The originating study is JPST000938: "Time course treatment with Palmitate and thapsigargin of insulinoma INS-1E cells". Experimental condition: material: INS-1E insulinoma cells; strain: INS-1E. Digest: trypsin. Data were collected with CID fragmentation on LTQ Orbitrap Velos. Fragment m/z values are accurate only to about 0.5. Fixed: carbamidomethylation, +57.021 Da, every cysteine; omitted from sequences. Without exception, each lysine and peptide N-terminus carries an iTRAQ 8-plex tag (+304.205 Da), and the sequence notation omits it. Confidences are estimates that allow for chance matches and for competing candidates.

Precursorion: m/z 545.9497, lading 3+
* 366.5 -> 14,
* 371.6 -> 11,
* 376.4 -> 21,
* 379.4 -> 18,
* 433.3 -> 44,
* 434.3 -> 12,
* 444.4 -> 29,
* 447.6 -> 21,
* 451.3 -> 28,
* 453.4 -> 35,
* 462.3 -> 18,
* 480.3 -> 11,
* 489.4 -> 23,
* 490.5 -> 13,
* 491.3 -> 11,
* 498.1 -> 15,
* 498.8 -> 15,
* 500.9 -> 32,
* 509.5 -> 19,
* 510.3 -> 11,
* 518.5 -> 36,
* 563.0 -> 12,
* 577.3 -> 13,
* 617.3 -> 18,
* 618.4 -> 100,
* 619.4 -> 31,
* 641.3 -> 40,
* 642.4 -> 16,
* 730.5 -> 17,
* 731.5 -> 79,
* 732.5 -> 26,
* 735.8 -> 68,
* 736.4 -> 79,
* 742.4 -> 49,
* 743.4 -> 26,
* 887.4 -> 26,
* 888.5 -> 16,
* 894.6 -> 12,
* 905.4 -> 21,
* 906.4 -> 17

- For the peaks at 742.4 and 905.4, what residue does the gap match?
  Taking the difference yields 163.0, in agreement with tyrosine (Y), residue mass 163.1.

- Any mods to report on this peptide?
  Yes, it carries oxidation on M8.

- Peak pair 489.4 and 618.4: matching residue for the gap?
  Observed difference: 129.0. Matching residue: glutamate (E). Residue mass: 129.0.

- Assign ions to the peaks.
  379.4 y3 +GRF, 641.3 y5 +DM(+15.99), 742.4 y6 +T, 905.4 y7 +Y, 453.4 y7++, 376.4 b1 +A, 489.4 b2 +I, 618.4 b3 +E, 731.5 b4 +I, 894.6 b5 +Y, 735.8 b10++, 887.4 y7-H2O, 619.4 b3 M+1, 642.4 y5 M+1, 732.5 b4 M+1, 743.4 y6 M+1, 888.5 y7-H2O M+1

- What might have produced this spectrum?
  1. AIEIYTDM(+15.99)GRF, probability 99%

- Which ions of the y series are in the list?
  y3, y5, y6 and y7.

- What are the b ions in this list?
  b1, b2, b3, b4, b5 and b10.